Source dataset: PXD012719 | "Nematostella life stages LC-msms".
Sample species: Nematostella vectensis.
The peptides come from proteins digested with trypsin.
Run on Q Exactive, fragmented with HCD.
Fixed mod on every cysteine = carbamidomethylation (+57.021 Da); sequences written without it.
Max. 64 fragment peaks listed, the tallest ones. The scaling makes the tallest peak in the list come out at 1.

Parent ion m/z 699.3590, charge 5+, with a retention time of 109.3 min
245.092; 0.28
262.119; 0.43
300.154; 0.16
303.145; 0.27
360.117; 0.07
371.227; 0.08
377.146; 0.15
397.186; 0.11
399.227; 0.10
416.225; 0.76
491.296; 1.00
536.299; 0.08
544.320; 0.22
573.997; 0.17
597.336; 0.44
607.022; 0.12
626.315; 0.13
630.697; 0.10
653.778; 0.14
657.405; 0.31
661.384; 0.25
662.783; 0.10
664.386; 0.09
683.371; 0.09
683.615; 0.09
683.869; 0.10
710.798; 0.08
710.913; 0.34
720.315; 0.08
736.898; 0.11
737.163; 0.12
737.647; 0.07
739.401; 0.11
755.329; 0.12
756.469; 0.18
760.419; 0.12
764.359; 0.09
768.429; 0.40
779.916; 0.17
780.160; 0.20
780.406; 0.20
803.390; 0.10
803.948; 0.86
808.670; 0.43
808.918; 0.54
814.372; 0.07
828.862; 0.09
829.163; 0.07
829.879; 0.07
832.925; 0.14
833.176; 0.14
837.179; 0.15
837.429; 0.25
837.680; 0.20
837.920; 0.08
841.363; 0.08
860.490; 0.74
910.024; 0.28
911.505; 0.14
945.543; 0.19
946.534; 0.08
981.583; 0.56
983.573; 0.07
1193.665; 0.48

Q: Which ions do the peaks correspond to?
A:
y4: 416.225
y5: 544.320
y6: 657.405
y7: 756.469
y9: 981.583
y9^2+: 491.296
y11: 1193.665
y11^2+: 597.336
y12^2+: 661.384
y13^2+: 710.913
y14^2+: 768.429
y15^2+: 803.948
y15^3+: 536.299
y16^2+: 860.490
y16^3+: 573.997
y17^2+: 910.024
y17^3+: 607.022
y18^2+: 945.543
y18^3+: 630.697
y19^3+: 664.386
b2: 262.119
b3: 377.146
b2-NH3: 245.092
b3-NH3: 360.117
b16-H2O^2+: 828.862
int DIA: 300.154

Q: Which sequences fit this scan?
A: FNDGDTISHDIADTTAVLADVKPDPQVLKPGSR
Chance of being right: 99%
Not ruled out: none close

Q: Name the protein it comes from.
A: Tudor domain-containing protein (NEMVEDRAFT_v1g248415, A7T0X8), residues 81 to 113.